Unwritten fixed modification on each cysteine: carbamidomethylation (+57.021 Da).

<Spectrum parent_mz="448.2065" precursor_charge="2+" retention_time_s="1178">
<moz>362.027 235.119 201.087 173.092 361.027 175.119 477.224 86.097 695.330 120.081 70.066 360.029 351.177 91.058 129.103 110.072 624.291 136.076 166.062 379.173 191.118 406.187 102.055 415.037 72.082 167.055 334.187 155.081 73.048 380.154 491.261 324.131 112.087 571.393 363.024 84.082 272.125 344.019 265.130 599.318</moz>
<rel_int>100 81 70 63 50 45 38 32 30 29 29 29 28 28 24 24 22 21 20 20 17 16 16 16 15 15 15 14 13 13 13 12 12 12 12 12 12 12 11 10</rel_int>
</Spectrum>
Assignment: AEAFAACR [0.99]
PTMs: only the fixed ones
Formula: C37H58N12O12S
Precursor error: -3.7 ppm
Matched intensity: 34%
Backbone bonds with an ion: 5 of 7
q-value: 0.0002
Peak labels: 102.06 [imm E] | 112.09 [imm R-NH3] | 120.08 [imm F] | 173.09 [a2] | 175.12 [y1] | 201.09 [b2] | 272.13 [b3] | 406.19 [y3] | 477.22 [y4] | 624.29 [y5] | 695.33 [y6]

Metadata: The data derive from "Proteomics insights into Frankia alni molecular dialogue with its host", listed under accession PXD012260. The biological material was derived from Frankia alni ACN14a. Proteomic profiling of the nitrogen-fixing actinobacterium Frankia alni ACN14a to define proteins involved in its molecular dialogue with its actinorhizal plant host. The sample: strain: ACN14a. The enzyme used for digestion was trypsin. Acquired on Q Exactive.